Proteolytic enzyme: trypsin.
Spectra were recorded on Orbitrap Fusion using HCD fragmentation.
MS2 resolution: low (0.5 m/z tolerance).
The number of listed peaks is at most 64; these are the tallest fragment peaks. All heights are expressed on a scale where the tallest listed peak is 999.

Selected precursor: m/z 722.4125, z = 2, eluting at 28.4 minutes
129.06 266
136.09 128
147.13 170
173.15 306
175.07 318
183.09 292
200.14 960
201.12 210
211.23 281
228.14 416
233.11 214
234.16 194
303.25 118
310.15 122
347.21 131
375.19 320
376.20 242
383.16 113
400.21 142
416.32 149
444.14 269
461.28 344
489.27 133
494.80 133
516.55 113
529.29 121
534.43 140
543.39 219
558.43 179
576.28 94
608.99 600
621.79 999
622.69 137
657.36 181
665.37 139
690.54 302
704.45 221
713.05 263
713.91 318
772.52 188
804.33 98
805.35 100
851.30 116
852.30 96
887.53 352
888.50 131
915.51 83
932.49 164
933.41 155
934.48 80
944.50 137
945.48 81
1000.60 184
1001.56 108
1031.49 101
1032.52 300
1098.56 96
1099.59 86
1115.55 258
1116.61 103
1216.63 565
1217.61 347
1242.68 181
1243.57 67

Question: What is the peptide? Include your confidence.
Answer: NITDIDDKIIKR
Conf.: 99%
Other contenders: none in contention

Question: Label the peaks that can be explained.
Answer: 175.07 [y1] | 200.14 [a2] | 228.14 [b2] | 303.25 [y2] | 416.32 [y3] | 444.14 [b4] | 529.29 [y4] | 558.43 [y9++] | 608.99 [y10++] | 657.36 [y5] | 665.37 [y11++] | 772.52 [y6] | 887.53 [y7] | 888.50 [y7 isotope] | 915.51 [b8] | 1000.60 [y8] | 1001.56 [y8 isotope] | 1098.56 [y9-NH3] | 1115.55 [y9] | 1116.61 [y9 isotope] | 1216.63 [y10] | 1217.61 [y10 isotope]

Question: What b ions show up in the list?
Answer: b2, b4 and b8.

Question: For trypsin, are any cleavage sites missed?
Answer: The enzyme failed to cut after K8 and K11, giving a count of 2.

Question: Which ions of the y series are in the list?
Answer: y1, y2, y3, y4, y5, y6, y7, y8, y9, y10 and y11.